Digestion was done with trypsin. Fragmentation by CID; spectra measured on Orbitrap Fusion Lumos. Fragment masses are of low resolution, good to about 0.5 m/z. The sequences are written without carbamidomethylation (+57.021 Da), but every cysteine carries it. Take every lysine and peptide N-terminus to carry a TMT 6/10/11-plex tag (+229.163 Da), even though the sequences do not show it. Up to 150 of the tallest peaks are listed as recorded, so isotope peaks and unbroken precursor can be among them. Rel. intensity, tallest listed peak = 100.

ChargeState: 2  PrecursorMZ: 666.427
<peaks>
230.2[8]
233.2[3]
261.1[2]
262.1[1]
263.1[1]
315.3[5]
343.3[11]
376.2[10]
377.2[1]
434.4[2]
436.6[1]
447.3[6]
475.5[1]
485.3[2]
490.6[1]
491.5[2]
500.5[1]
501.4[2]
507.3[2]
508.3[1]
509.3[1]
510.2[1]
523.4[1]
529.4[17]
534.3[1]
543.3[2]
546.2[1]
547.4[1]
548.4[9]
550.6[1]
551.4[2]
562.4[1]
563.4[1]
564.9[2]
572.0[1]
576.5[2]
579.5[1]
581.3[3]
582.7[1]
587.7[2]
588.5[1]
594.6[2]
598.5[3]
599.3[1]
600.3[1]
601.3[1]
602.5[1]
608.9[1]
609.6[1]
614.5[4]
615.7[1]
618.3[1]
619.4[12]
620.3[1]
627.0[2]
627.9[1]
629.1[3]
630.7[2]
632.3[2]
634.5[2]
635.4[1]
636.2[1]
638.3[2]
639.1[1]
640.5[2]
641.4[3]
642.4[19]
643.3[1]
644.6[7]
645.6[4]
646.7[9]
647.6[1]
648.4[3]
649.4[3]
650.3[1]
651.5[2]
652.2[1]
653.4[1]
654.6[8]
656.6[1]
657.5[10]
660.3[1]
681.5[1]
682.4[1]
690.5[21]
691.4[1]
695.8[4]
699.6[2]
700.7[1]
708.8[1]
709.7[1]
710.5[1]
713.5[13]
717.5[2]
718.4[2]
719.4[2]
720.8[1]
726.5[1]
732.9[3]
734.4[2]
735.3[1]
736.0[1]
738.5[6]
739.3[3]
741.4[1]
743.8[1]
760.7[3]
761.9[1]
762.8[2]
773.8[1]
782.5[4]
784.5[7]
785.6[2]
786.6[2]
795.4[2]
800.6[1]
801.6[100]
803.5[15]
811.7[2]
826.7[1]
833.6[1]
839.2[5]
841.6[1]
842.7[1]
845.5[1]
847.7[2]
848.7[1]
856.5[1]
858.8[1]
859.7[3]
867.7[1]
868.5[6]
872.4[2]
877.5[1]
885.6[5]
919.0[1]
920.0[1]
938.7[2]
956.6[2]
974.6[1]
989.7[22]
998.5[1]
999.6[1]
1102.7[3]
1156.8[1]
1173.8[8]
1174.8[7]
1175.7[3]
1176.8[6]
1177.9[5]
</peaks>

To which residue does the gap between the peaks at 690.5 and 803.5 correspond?
The interval measures 113.0 and matches leucine or isoleucine (L/I), residue mass 113.1.

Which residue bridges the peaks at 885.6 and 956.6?
The separation is 71.0, consistent with alanine (A) at residue mass 71.0.

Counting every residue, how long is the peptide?
Its length is 8 residues.

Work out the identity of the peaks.
376.2 is y1+, 447.3 is y2+, 548.4 is y3+, 619.4 is y4+, 690.5 is y5+, 803.5 is y6+, 989.7 is y7+, 343.3 is b1+, 529.4 is b2+, 642.4 is b3+, 713.5 is b4+, 784.5 is b5+, 885.6 is b6+, 956.6 is b7+, 315.3 is a1+, 501.4 is a2+, 614.5 is a3+, 657.5 is precursor-H2O++, 377.2 is y1+ iso1, 620.3 is y4+ iso1, 643.3 is b3+ iso1, 691.4 is y5+ iso1

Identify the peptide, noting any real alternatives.
1) LWIAATAK [99%]